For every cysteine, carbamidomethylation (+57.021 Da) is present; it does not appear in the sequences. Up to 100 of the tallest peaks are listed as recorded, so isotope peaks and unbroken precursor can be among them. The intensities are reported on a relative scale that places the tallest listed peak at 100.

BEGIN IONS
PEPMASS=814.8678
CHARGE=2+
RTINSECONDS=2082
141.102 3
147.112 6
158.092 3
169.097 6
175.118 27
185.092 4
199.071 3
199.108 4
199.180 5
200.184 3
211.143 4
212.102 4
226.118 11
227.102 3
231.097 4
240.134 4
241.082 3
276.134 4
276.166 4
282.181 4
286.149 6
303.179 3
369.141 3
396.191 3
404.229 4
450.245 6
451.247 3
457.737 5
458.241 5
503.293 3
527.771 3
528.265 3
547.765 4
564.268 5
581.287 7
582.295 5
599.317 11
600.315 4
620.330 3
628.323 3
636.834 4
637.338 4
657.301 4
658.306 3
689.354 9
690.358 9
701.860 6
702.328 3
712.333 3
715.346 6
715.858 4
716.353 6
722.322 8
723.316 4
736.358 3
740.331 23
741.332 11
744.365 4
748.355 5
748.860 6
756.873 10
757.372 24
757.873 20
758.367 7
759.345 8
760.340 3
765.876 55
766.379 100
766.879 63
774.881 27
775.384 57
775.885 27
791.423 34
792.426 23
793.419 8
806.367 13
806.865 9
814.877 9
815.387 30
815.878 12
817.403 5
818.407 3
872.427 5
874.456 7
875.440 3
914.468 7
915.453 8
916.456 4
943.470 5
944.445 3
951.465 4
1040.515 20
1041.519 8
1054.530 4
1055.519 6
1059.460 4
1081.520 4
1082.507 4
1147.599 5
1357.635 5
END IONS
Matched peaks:
m/z 175.118: y1 +R
m/z 303.179: y2 +Q
m/z 450.245: y3 +F
m/z 581.287: y4 +M
m/z 791.423: y6 +PL
m/z 657.301: b5
m/z 158.092: y1-NH3
m/z 286.149: y2-NH3
m/z 564.268: y4-NH3
m/z 874.456: y7-H3PO4
m/z 636.834: y10-H3PO4²⁺
m/z 241.082: b2-H2O
m/z 369.141: b3-H2O
m/z 740.331: b6-H3PO4
m/z 1081.520: b9-H3PO4
m/z 231.097: a2
m/z 765.876: precursor-H3PO4²⁺
m/z 806.367: precursor-NH3²⁺
m/z 451.247: y3 iso1
m/z 637.338: y10-H3PO4²⁺ iso1
m/z 658.306: b5 iso1
m/z 741.332: b6-H3PO4 iso1
m/z 766.379: precursor-H3PO4²⁺ iso1
m/z 766.879: precursor-H3PO4²⁺ iso2
m/z 792.426: y6 iso1
m/z 806.865: precursor-NH3²⁺ iso1
Leading candidate: EEQNRT[Phospho]PLMFQR, 99%
Molecular formula: C65H106N21O24PS; From protein: Voltage-dependent P/Q-type calcium channel subunit alpha-1A (Cacna1a, P97445); Protein's organism: Mus musculus; Residues whose order the peaks leave open: E1-R5, P7-L8

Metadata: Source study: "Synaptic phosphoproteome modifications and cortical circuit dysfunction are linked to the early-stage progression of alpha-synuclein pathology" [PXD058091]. The sample under study is from Mus musculus. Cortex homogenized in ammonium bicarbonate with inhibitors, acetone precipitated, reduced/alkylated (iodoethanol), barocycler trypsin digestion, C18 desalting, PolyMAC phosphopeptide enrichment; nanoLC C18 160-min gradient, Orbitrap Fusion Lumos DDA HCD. Sample conditions: strain: C57; material: sensorimotor cortex homogenate; treatment: alpha-synuclein preformed fibrils; time: 3 months post-injection; extract: phosphopeptide enrichment (PolyMAC). Proteins were cut into peptides with trypsin. MS/MS on Orbitrap Fusion Lumos, fragmentation by HCD.